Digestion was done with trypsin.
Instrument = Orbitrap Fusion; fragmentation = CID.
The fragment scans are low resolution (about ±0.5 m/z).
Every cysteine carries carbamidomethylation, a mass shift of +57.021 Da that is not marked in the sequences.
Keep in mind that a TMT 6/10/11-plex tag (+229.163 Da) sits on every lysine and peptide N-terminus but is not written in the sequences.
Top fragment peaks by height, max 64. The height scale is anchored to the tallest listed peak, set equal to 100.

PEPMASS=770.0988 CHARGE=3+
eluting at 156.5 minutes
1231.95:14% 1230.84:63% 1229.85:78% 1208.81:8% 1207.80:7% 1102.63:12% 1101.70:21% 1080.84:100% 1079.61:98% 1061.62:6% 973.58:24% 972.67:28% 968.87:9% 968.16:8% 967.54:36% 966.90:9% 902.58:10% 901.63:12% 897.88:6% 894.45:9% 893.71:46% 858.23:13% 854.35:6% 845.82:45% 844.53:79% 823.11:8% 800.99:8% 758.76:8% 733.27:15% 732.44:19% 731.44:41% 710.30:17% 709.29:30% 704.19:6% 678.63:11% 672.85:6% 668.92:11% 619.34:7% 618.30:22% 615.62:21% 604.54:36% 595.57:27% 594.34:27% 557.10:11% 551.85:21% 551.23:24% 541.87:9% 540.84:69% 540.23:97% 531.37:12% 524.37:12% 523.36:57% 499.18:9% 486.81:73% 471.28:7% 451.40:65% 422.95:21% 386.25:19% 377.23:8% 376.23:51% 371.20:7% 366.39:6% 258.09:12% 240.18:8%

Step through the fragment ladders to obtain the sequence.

From precursor m/z 770.0988 and charge 3+, the neutral mass comes to 2307.275 Da.

Take water plus a proton (19.018) as the start and read the y series from the C-terminus:
y1 376.23: +357.21 = K(+229.16)
y2 523.36: +147.13 = F
y3 594.34: +70.98 = A
y4 709.29: +114.95 = D
y? 1079.61: +370.32 = an unread stretch
y? 1207.80: +128.19 = Q
Subtracting the last y ion from MH+: 1100.48 = an unread stretch

b series, read from the N-terminus, beginning at a proton (1.007):
b? 471.28: +470.27 = maybe L/I + Q, after taking off the terminal +229.16; order not shown
b? 618.30: +147.02 = F
b? 731.44: +113.14 = L/I
b? 844.53: +113.09 = L/I
b? 901.63: +57.10 = G
b? 972.67: +71.04 = A
b? 1101.70: +129.03 = E
b? 1229.85: +128.15 = Q

That gives <470.27>FLLGAEQ<370.32>DAFK; these steps do not settle the rest. L stands for leucine or isoleucine, which have the same mass.

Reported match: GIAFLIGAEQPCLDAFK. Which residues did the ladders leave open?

- [TMT6plex]-GIA: calculated 470.306, observed 470.27
- PC[Carbamidomethyl]L: calculated 370.167, observed 370.32
Peptide mass: 2307.270 Da (calculated).

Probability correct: 99%
Matched peaks: 376.23 is y1; 523.36 is y2; 594.34 is y3; 709.29 is y4; 1079.61 is y7; 540.23 is y7^2+; 1207.80 is y8; 604.54 is y8^2+; 668.92 is y9^2+; 704.19 is y10^2+; 845.82 is y13^2+; 471.28 is b3; 618.30 is b4; 731.44 is b5; 366.39 is b5^2+; 844.53 is b6; 422.95 is b6^2+; 901.63 is b7; 451.40 is b7^2+; 972.67 is b8; 486.81 is b8^2+; 1101.70 is b9; 551.23 is b9^2+; 1229.85 is b10; 615.62 is b10^2+; 858.23 is b14^2+; 893.71 is b15^2+; 966.90 is b16^2+; 1061.62 is y7-18; 377.23 is y1 M+1; 524.37 is y2 M+1; 619.34 is b4 M+1; 710.30 is y4 M+1; 732.44 is b5 M+1; 1102.63 is b9 M+1; 1230.84 is b10 M+1